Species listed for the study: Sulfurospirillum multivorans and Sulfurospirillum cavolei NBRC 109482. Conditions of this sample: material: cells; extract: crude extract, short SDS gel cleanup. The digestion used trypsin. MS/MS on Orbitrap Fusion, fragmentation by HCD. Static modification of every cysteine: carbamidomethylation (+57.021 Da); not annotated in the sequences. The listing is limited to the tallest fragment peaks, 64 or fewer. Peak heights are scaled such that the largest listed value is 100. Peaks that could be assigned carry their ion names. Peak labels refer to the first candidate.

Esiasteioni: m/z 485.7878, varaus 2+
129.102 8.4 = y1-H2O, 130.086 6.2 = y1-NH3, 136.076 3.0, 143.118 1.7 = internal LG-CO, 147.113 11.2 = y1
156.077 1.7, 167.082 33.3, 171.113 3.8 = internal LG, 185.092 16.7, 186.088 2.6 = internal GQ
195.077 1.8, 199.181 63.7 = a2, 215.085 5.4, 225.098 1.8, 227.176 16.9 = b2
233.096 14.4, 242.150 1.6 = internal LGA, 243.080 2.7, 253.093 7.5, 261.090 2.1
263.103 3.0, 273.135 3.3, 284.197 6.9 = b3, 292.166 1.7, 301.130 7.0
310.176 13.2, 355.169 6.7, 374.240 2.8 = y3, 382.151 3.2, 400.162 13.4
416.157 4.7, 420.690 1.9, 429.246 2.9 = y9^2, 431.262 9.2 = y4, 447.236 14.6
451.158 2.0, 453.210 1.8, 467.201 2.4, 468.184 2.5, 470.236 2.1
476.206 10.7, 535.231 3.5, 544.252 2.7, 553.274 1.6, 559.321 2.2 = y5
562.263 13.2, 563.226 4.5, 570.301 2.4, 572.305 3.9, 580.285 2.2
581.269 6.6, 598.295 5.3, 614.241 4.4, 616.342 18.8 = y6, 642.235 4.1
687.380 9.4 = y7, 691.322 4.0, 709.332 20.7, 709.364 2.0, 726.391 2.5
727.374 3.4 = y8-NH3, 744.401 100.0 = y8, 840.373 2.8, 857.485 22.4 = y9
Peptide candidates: {"ILGAGQGNIK": 0.99}
Precursor error: +0.3 ppm
Protein: ATP-dependent hsl protease ATP-binding subunit HslU (hslU, A0AA86ANB9)
Location: 201-210
Neutral mass: 969.561 Da
Order not fixed by the main ion series: N8-I9
Likely interfering peptide: EMFDHYK, 2+, precursor 485.21. Ions: b2 at 261.090, y2 at 310.176, y3 at 447.236, y4 at 562.263, y5 at 709.332, y6 at 840.373